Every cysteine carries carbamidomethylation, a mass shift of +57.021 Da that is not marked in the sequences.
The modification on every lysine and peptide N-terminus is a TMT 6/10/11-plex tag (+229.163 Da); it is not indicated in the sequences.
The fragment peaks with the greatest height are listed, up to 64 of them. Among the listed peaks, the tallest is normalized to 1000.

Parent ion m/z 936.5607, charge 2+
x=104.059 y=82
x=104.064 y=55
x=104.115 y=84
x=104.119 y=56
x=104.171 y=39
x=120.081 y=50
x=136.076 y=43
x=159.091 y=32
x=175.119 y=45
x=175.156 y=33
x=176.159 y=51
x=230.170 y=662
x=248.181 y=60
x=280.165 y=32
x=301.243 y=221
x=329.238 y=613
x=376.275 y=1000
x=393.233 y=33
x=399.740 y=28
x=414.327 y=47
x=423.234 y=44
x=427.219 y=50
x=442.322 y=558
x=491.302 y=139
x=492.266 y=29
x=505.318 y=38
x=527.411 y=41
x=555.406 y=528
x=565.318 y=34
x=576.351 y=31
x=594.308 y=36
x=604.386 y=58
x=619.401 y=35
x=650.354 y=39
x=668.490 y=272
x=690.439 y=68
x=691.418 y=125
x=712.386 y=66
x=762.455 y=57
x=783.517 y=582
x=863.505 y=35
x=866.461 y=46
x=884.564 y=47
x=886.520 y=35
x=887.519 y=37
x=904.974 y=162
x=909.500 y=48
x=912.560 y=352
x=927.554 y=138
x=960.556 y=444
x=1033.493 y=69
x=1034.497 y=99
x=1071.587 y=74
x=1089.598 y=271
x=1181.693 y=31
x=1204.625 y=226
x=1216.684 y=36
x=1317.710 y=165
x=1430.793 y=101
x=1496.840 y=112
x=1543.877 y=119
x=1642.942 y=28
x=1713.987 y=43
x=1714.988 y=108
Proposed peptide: VLLLDEPTASLDK, 0.99
Elemental formula: C79[13C]8H148N16[15N]2O26 | Calculated mass: 1871.1021 Da | Share of listed intensity explained: 80% | Bonds covered: 12 of 12 | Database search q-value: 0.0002
Peak assignments:
x=104.059 y=82 "n/a"
x=104.064 y=55 "n/a"
x=104.115 y=84 "n/a"
x=104.119 y=56 "n/a"
x=104.171 y=39 "n/a"
x=120.081 y=50 "n/a"
x=136.076 y=43 "n/a"
x=159.091 y=32 "n/a"
x=175.119 y=45 "n/a"
x=175.156 y=33 "n/a"
x=176.159 y=51 "n/a"
x=230.170 y=662 "cleaved tag"
x=248.181 y=60 "n/a"
x=280.165 y=32 "n/a"
x=301.243 y=221 "a1"
x=329.238 y=613 "b1"
x=376.275 y=1000 "y1"
x=393.233 y=33 "n/a"
x=399.740 y=28 "n/a"
x=414.327 y=47 "a2"
x=423.234 y=44 "n/a"
x=427.219 y=50 "n/a"
x=442.322 y=558 "b2"
x=491.302 y=139 "y2"
x=492.266 y=29 "n/a"
x=505.318 y=38 "n/a"
x=527.411 y=41 "a3"
x=555.406 y=528 "b3"
x=565.318 y=34 "n/a"
x=576.351 y=31 "n/a"
x=594.308 y=36 "y9-17(2+)"
x=604.386 y=58 "y3"
x=619.401 y=35 "n/a"
x=650.354 y=39 "y10-18(2+)"
x=668.490 y=272 "b4"
x=690.439 y=68 "n/a"
x=691.418 y=125 "y4"
x=712.386 y=66 "n/a"
x=762.455 y=57 "y5"
x=783.517 y=582 "b5"
x=863.505 y=35 "y6"
x=866.461 y=46 "n/a"
x=884.564 y=47 "a6"
x=886.520 y=35 "n/a"
x=887.519 y=37 "n/a"
x=904.974 y=162 "n/a"
x=909.500 y=48 "n/a"
x=912.560 y=352 "b6"
x=927.554 y=138 "precursor-18(2+)"
x=960.556 y=444 "y7"
x=1033.493 y=69 "n/a"
x=1034.497 y=99 "n/a"
x=1071.587 y=74 "y8-18"
x=1089.598 y=271 "y8"
x=1181.693 y=31 "b9"
x=1204.625 y=226 "y9"
x=1216.684 y=36 "n/a"
x=1317.710 y=165 "y10"
x=1430.793 y=101 "y11"
x=1496.840 y=112 "b12"
x=1543.877 y=119 "y12"
x=1642.942 y=28 "n/a"
x=1713.987 y=43 "n/a"
x=1714.988 y=108 "n/a"

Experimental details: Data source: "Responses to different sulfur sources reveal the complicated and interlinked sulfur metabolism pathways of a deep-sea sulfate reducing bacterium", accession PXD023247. This sample is of Oceanidesulfovibrio marinus origin. The protein sample was treated with trypsin for digestion. Instrument: Q Exactive Plus; fragmentation: HCD.